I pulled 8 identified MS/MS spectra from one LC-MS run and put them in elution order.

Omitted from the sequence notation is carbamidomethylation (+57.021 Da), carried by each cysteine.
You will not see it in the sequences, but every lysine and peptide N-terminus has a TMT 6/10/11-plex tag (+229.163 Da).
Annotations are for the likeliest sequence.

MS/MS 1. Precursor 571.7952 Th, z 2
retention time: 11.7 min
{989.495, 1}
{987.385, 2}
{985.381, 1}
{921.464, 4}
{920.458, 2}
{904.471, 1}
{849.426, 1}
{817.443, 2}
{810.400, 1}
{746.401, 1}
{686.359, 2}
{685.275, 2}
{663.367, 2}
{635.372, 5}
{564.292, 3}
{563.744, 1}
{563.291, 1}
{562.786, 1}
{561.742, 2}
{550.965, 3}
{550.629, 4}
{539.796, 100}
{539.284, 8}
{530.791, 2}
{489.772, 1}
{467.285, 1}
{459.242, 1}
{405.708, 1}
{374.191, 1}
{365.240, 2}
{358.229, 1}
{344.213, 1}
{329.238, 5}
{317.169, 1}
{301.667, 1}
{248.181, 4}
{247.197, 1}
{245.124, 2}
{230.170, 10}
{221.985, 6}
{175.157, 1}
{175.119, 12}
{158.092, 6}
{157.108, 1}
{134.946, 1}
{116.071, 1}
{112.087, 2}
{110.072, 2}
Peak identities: immonium R-NH3 = 112.087, y1-H2O = 157.108, y1-NH3 = 158.092, y1 = 175.119, intact tag = 230.170, y2-NH3 = 245.124, a1 = 365.240, precursor-CH4SO++ = 539.796, precursor-H2O++ = 562.786, precursor-NH3++ = 563.291, b3 = 564.292, a4 = 635.372, b4 = 663.367, y7-CH4SO = 686.359, b5-CH4SO = 746.401, b5 = 810.400, b6-CH4SO = 817.443, b7-CH4SO = 904.471
Proposed peptide: YGNVM(+15.99)ASR (fairly confident)
Modifications: oxidation on M5; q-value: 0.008; Stretches of unproven order: Y1-N3, A6-S7

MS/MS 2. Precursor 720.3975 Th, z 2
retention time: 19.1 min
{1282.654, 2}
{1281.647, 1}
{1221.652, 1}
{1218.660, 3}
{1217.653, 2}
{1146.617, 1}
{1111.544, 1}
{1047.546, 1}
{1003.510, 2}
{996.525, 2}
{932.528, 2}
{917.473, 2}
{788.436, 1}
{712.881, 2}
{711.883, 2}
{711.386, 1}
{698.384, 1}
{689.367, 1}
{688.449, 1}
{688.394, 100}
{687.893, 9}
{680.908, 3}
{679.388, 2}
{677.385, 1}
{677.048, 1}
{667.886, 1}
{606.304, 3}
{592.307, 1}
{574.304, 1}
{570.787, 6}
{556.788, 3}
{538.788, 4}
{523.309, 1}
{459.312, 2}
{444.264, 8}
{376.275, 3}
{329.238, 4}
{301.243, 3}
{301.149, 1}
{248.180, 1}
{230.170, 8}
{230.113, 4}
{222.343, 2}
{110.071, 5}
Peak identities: intact tag = 230.170, a1 = 301.243, b1 = 329.238, y1 = 376.275, b2 = 444.264, y2-CH4SO = 459.312, y2 = 523.309, precursor-CH4SO++ = 688.394, b5 = 689.367, precursor-H2O++ = 711.386, precursor-NH3++ = 711.883, b6 = 788.436, b7 = 917.473, y7-CH4SO = 932.528, y7 = 996.525, y8-CH4SO = 1047.546, y8 = 1111.544
Proposed peptide: VDGSTVEM(+15.99)K (fairly confident)
Modifications: oxidation on M8; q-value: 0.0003; From protein: Chemotaxis protein (DQK91_13875, A0A6P1ZE19); Residues: 696-704; Stretches of unproven order: G3-T5

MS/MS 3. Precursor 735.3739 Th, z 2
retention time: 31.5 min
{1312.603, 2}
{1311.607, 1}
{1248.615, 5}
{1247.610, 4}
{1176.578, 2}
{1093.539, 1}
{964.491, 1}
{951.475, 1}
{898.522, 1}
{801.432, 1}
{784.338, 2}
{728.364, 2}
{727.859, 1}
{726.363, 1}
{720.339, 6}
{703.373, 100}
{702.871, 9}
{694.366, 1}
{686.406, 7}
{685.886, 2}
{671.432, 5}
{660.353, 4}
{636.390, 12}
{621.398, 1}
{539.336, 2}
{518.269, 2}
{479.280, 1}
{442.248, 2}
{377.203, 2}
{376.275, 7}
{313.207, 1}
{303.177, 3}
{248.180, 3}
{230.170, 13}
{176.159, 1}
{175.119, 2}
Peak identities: intact tag = 230.170, y1 = 376.275, b1 = 377.203, b2-CH4SO = 442.248, y2 = 539.336, y3 = 686.406, precursor-CH4SO++ = 703.373, b4-CH4SO = 720.339, precursor-H2O++ = 726.363, b4 = 784.338, y4 = 801.432, y5 = 964.491, y6 = 1093.539
Proposed peptide: M(+15.99)EYDFYK (fairly confident)
Modifications: oxidation on M1; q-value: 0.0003; From protein: Aminopeptidase (DQK91_10095, A0A6P1ZL25); Residues: 68-74; Stretches of unproven order: none

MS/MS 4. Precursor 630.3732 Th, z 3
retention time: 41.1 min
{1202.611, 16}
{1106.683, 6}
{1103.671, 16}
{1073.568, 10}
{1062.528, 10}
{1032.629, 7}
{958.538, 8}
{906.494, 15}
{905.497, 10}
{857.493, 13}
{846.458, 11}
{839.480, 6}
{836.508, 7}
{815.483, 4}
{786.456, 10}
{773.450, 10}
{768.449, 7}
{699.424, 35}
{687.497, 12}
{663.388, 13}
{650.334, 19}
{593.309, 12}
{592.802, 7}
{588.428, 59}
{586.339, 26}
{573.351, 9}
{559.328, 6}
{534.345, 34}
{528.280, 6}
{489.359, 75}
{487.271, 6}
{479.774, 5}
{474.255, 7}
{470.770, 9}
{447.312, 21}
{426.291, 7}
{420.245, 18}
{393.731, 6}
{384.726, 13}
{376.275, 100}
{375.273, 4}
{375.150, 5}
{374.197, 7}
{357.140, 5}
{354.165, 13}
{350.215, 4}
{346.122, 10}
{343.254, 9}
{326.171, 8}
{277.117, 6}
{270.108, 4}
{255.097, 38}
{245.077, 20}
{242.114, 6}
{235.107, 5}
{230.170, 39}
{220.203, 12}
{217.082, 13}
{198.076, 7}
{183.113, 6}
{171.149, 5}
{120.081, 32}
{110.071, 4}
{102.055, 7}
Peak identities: immonium E = 102.055, int. TD = 217.082, intact tag = 230.170, int. DE = 245.077, int. TDE = 346.122, int. SATD = 375.150, y1 = 376.275, b2 = 487.271, y2 = 489.359, b3 = 586.339, y3 = 588.428, y4 = 687.497, b4 = 699.424, b5-H2O = 768.449, b5 = 786.456, b6-H2O = 839.480, b6 = 857.493, b7 = 958.538, b8 = 1073.568, b9 = 1202.611
Proposed peptide: QEVISATDEVVLK (confident)
Modifications: only the fixed ones; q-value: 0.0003; From protein: Acetyl-coenzyme A carboxylase carboxyl transferase subunits beta/alpha (DQK91_13290, A0A6P1ZHS4); Residues: 312-324; Stretches of unproven order: Q1-E2

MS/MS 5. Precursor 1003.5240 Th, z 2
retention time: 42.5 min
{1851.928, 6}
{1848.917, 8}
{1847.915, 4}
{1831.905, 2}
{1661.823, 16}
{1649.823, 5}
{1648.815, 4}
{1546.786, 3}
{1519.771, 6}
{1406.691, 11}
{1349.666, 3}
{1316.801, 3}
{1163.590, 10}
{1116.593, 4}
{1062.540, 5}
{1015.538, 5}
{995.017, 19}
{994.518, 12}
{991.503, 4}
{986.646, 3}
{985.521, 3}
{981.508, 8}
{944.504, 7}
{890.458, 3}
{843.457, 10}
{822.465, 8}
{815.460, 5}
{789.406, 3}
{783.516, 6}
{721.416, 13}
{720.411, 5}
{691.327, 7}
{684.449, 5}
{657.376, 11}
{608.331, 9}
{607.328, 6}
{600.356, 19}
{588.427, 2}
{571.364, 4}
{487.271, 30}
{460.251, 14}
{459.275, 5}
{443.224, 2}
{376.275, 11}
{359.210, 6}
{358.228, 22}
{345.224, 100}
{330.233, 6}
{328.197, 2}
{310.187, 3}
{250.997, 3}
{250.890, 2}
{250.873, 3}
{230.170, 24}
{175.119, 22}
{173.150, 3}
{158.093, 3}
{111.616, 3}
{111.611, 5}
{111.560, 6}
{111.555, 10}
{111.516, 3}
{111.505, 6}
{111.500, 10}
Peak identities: y1-NH3 = 158.093, y1 = 175.119, intact tag = 230.170, y3-NH3 = 328.197, a1 = 330.233, y3 = 345.224, b1 = 358.228, y4-NH3 = 443.224, a2 = 459.275, y4 = 460.251, b2 = 487.271, b3 = 600.356, b4 = 657.376, y7 = 789.406, a5 = 815.460, b5 = 843.457, y8 = 890.458, b6 = 944.504, y9 = 991.503, precursor-H2O++ = 994.518, precursor-NH3++ = 995.017, b7 = 1015.538, y10 = 1062.540, b8 = 1116.593, y11 = 1163.590, y12 = 1349.666, y13 = 1406.691, y14 = 1519.771, b12 = 1546.786, y15 = 1648.815, y15 iso1 = 1649.823, b13 = 1661.823
Proposed peptide: QELGWTATTSLEDGIR (confident)
Modifications: only the fixed ones; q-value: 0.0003; Stretches of unproven order: S10-E12, G14-I15

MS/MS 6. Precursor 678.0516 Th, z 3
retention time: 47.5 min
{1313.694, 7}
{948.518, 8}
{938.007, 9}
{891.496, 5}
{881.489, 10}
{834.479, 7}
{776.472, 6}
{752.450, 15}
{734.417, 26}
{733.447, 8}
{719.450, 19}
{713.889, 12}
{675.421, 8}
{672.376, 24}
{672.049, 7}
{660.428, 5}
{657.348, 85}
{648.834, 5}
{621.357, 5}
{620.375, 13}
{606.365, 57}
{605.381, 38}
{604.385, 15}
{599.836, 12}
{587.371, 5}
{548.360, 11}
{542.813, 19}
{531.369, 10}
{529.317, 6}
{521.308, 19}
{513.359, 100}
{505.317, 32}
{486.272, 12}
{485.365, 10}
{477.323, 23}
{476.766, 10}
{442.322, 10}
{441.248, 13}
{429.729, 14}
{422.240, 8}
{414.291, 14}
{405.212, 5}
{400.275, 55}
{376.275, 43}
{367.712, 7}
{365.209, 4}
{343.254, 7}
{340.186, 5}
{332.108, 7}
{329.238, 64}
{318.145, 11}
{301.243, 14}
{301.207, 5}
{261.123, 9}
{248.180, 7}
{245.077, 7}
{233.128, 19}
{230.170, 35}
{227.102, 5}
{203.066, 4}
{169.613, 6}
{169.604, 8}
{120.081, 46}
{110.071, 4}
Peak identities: intact tag = 230.170, b4++ = 365.209, y1 = 376.275, b5++ = 429.729, b6++ = 486.272, y2 = 505.317, b7++ = 542.813, b8++ = 599.836, y3 = 606.365, b9-NH3++ = 648.834, b9++ = 657.348, precursor-H2O+++ = 672.049, precursor-NH3+++ = 672.376, b10++ = 713.889, y4 = 719.450, y5 = 834.479, y6 = 948.518, b9 = 1313.694
Proposed peptide: DRVEELLNDITEK (confident)
Modifications: only the fixed ones; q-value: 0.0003; From protein: Polyhydroxyalkanoate synthesis regulator phasin (DQK91_20565, A0A6P1ZA79); Residues: 19-31; Stretches of unproven order: D1-E4

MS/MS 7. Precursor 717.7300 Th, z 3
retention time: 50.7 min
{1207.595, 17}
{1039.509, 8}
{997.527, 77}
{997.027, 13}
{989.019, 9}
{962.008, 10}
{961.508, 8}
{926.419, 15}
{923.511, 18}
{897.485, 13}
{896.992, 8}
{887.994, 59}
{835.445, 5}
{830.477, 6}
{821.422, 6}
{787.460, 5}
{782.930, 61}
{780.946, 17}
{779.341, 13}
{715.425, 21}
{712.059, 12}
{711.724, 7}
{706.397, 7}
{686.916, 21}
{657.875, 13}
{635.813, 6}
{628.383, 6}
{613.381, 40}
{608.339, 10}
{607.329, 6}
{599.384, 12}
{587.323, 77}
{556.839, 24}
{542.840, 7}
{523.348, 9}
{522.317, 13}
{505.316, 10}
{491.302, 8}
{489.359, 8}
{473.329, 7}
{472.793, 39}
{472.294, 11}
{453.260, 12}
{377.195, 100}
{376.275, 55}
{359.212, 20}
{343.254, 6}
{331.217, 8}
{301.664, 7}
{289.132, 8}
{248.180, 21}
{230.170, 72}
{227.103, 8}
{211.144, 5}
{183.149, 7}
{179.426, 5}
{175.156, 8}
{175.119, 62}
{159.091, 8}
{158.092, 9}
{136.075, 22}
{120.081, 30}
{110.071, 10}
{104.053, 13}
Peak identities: immonium M = 104.053, immonium F = 120.081, y1-NH3 = 158.092, y1 = 175.119, intact tag = 230.170, y2-NH3 = 289.132, a1 = 331.217, b1 = 359.212, y3 = 377.195, b2 = 472.294, b4++ = 472.793, b6++ = 556.839, b3 = 587.323, b7++ = 613.381, b8++ = 686.916, precursor-H2O+++ = 711.724, precursor-H2O+++ iso1 = 712.059, b9++ = 715.425, b10++ = 780.946, y12++ = 782.930, b11++ = 830.477, b12++ = 887.994, y14++ = 896.992, b13++ = 923.511, y8 = 926.419, y9 = 1039.509, y11 = 1207.595
Proposed peptide: ELDKPALFGMVDAMR (confident)
Modifications: only the fixed ones; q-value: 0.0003; Stretches of unproven order: P5-A6

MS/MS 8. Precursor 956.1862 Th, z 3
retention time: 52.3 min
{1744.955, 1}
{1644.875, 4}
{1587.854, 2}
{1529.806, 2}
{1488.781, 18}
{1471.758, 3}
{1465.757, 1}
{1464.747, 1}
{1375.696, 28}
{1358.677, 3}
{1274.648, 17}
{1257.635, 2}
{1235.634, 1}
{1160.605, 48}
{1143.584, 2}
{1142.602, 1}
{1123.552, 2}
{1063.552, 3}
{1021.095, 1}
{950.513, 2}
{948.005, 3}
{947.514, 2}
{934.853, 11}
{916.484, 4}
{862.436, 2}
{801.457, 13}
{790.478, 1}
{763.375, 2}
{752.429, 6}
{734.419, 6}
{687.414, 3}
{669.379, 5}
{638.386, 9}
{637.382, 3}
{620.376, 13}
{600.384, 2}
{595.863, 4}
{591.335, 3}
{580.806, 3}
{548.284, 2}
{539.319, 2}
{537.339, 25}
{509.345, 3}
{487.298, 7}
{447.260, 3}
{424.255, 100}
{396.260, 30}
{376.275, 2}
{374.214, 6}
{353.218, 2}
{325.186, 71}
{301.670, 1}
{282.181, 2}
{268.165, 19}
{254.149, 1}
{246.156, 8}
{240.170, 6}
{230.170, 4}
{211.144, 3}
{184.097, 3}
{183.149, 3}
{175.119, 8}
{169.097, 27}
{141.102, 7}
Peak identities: y1 = 175.119, intact tag = 230.170, b5++ = 539.319, y4 = 548.284, b3 = 591.335, b6++ = 595.863, b7++ = 669.379, y6 = 763.375, y7 = 862.436, precursor-CH4SO+++ = 934.853, precursor-NH3+++ = 950.513, y13 = 1529.806
Proposed peptide: FVDKELM(+15.99)PTLENIVSQPFER (fairly confident)
Modifications: oxidation on M7; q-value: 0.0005; From protein: Asparagine--tRNA ligase (asnS, A0A6P1ZBL7); Residues: 284-303; Stretches of unproven order: F1-D3, K4-E5, P8-I13, S15-Q16, P17-E19

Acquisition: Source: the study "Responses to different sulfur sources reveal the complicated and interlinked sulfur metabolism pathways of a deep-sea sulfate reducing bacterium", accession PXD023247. Origin (species): Oceanidesulfovibrio marinus. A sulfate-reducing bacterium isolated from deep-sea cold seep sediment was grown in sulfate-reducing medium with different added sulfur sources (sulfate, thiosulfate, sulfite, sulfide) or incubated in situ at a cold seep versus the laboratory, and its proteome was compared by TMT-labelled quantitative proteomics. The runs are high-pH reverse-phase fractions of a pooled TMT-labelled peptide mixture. The sample: run type: fraction series; strain: CS1; material: cells. Digestion enzyme: trypsin. For these measurements the instrument was Q Exactive Plus and fragmentation was done by HCD.